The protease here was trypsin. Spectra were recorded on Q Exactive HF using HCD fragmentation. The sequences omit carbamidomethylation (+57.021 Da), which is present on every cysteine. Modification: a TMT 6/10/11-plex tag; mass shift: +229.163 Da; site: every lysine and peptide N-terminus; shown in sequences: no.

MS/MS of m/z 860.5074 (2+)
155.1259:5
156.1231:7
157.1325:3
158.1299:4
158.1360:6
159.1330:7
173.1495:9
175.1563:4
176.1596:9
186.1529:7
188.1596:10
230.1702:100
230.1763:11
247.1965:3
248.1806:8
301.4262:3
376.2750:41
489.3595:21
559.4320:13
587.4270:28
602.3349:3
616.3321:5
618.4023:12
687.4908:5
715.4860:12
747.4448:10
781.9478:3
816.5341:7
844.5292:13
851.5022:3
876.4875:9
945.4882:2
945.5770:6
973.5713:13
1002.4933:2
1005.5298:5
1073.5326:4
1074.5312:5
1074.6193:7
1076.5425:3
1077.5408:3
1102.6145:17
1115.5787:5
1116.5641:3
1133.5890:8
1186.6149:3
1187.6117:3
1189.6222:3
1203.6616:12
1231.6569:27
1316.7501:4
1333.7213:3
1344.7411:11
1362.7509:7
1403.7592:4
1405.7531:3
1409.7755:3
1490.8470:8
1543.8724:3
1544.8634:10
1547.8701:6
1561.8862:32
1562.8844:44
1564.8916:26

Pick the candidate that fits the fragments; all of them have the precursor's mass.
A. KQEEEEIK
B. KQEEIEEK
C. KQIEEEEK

Best fit: A

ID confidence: firm
Labelled peaks:
376.2750 y1
489.3595 y2
618.4023 y3
747.4448 y4
876.4875 y5
1005.5298 y6
1133.5890 y7
587.4270 b1
715.4860 b2
844.5292 b3
973.5713 b4
1102.6145 b5
1231.6569 b6
616.3321 b6++
1344.7411 b7
1115.5787 y7-H2O
1116.5641 y7-NH3
559.4320 a1
687.4908 a2
816.5341 a3
945.5770 a4
1074.6193 a5
1203.6616 a6
1316.7501 a7
851.5022 precursor-H2O++
230.1702 whole tag